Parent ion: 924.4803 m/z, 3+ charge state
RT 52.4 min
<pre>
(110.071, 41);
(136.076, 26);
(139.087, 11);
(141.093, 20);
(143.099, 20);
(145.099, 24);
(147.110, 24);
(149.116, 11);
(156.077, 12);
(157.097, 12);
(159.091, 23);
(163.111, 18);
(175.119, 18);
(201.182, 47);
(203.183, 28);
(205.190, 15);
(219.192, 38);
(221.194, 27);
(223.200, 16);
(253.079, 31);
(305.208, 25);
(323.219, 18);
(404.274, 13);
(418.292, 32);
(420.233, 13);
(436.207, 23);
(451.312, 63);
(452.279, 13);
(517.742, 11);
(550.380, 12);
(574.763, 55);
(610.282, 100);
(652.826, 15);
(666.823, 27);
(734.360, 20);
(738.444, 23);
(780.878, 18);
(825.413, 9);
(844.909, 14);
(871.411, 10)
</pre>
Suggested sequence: [iTRAQ8plex]-DEGGAHYNAIIDQMTLGMVK[iTRAQ8plex]
Match probability: 99%
Not ruled out: none
Molecular formula: C106[13C]14H195N31[15N]2O37S2
Theoretical neutral mass: 2770.4243 Da
Mass error: -1.9 ppm
Intensity explained: 49%
Source protein: Alpha-mannosidase (C7M84_021358, A0A3R7QZR3)
Position in protein: 163-182
Observed mass: 2770.419 Da
Ion assignments: 110.071: imm H, 136.076: imm Y, 305.208: tag ion, 420.233: b1+, 436.207: b6++, 451.312: y1+, 517.742: b7++, 550.380: y2+, 574.763: b8++, 610.282: b9++, 666.823: b10++, 734.360: b5+, 738.444: y4+, 780.878: b12++, 844.909: b13++, 871.411: b6+

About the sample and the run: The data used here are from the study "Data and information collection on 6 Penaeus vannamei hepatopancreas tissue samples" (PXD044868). The sample was taken from Penaeus vannamei. Sample details: material: hepatopancreas; treatment: white spot syndrome virus infection; time: 12 h post infection. The protein sample was treated with trypsin for digestion. Spectrometer: Q Exactive HF.